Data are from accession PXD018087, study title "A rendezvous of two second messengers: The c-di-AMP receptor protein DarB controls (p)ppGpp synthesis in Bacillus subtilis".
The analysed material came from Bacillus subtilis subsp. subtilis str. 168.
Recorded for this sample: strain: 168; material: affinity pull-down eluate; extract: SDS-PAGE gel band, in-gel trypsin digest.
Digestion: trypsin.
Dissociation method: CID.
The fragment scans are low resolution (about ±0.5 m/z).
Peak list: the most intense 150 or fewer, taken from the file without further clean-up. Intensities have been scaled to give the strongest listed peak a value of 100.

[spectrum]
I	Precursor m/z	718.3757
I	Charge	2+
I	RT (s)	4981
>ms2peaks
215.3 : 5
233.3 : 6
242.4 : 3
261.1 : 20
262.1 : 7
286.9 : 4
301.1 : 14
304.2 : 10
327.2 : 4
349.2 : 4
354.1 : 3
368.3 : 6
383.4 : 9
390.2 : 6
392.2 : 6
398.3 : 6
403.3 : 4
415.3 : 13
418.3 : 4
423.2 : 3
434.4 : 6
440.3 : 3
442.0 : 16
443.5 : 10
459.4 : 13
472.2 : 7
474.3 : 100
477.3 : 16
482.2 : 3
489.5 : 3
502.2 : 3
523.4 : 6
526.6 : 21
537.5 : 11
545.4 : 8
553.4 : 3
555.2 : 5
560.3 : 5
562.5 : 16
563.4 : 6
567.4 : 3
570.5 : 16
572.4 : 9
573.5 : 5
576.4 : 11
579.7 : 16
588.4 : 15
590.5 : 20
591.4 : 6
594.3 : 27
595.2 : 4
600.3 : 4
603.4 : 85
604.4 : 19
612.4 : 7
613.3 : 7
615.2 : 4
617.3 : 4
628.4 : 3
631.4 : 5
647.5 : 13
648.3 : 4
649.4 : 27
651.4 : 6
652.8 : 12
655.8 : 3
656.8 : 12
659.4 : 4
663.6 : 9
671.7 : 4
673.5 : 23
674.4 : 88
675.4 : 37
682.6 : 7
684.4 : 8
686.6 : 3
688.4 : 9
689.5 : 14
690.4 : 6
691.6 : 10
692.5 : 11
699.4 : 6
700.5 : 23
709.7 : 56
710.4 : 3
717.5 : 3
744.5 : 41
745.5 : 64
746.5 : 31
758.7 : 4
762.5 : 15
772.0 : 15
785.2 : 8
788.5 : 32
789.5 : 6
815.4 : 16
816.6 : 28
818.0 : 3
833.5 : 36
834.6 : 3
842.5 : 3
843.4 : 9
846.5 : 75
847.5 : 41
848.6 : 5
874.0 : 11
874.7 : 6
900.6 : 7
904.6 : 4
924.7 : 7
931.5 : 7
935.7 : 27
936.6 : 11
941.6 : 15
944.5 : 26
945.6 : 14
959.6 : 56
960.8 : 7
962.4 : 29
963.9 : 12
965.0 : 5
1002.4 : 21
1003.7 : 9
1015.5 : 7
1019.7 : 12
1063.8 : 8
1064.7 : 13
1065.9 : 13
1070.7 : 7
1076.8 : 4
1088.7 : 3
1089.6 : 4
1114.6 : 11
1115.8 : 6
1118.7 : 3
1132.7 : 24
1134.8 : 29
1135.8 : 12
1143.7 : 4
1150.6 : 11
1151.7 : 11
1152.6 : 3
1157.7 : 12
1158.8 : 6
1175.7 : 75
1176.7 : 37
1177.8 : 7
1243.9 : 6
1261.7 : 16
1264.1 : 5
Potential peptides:
#1 LFEISGVSEEVAR (confidence 75%)
#2 LFESIGVSEEVAR (confidence 20%)
The peaks leave doubt about the order of one residue pair.
Measured neutral mass: 1434.737 Da
Annotation (top candidate): a2+ 233.3 | b2+ 261.1 | b3+ 390.2 | y4+ 474.3 | b5-H2O+ 572.4 | y11++ 588.4 | y5+ 603.4 | y5+ 13C 604.4 | b6+ 647.5 | b6+ 13C 648.3 | parent-H2O++ 709.7 | b8-H2O+ 815.4 | b8+ 833.5 | b8+ 13C 834.6 | y8+ 846.5 | y8+ 13C 847.5 | b9-H2O+ 944.5 | b9-H2O+ 13C 945.6 | b9+ 962.4 | y11-H2O+ 1157.7 | y11-H2O+ 13C 1158.8 | y11+ 1175.7 | y11+ 13C 1176.7 | b12+ 1261.7